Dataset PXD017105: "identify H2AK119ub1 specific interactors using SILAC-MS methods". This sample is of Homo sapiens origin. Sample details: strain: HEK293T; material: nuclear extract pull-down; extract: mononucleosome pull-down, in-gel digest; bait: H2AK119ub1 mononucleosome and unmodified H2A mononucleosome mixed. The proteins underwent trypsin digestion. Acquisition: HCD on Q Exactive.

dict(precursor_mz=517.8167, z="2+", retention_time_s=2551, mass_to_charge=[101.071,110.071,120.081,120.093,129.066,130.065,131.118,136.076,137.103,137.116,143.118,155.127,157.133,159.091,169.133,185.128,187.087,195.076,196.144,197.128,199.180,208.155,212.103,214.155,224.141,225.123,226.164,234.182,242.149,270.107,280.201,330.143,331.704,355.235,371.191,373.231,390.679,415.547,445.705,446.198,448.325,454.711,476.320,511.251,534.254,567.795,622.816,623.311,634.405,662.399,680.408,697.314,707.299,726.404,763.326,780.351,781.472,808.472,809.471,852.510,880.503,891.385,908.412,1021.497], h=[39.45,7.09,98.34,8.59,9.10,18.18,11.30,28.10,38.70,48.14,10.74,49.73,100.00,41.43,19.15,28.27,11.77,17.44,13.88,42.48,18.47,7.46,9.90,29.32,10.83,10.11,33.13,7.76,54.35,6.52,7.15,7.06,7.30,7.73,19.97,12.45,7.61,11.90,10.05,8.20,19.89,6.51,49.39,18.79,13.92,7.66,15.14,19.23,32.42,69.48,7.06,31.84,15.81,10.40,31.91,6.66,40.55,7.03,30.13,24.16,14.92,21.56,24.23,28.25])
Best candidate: R(+10)LPVWFAK(+8)
ID confidence: firm, 99%
Modifications: a heavy SILAC label on R1 and a heavy SILAC label on K8; Formula: C39[13C]12H77N7[15N]6O9; Cleavages seen: 5 of 7; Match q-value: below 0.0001; Protein match: Bifunctional 3'-5' exonuclease/ATP-dependent helicase WRN (WRN, Q14191); Residues: 1406-1413; Species: Homo sapiens; Precursor neutral mass: 1033.619 Da; Order taken from the database: R1-L2, P3-V4
Fragment assignments:
120.081  imm(F)
137.116  y1-H2O
155.127  y1
159.091  imm(W)
208.155  y2-H2O
226.164  y2
280.201  b2
331.704  b5 2+
373.231  y3
448.325  a4
476.320  b4
634.405  a5
662.399  b5
781.472  a6
809.471  b6
852.510  a7
880.503  b7